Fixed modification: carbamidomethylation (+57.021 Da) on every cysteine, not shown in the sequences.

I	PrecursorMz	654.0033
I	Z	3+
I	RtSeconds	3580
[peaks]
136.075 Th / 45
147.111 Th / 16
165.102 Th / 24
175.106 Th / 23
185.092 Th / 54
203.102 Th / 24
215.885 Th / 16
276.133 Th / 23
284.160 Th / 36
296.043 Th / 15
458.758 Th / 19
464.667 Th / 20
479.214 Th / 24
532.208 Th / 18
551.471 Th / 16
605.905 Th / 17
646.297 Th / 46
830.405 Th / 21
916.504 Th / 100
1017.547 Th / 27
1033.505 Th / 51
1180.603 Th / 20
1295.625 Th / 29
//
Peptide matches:
1. TTVYTVDYTPTTGGEKVK | 90%
Modifications: none
Calculated monoisotopic mass: 1958.9837 Da
Share of listed intensity explained: 58%
Bonds covered: 6 of 17
From protein: DUF1541 domain-containing protein (BATR1942_16685, A0ABN3ZDQ4)
Location: 154-171
Order taken from the database: V3-V6, P10-V17
Assignments: Imm-Y (136.08), y(1) (147.11), a(2) (175.11), b(2)-H2O (185.09), b(2) (203.10), b(3)-H2O (284.16), y(9)^2+ (458.76), y(9) (916.50), y(10) (1017.55), y(11) (1180.60), y(12) (1295.63)

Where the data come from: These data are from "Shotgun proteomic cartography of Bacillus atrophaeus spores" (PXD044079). Sample source (organism): Bacillus atrophaeus ATCC 9372. Conditions of this sample: strain: ATCC 9372; material: spores; extract: SDS-PAGE single band, trypsin digest. Proteins were cut into peptides with trypsin. Instrument for these spectra: Q Exactive HF.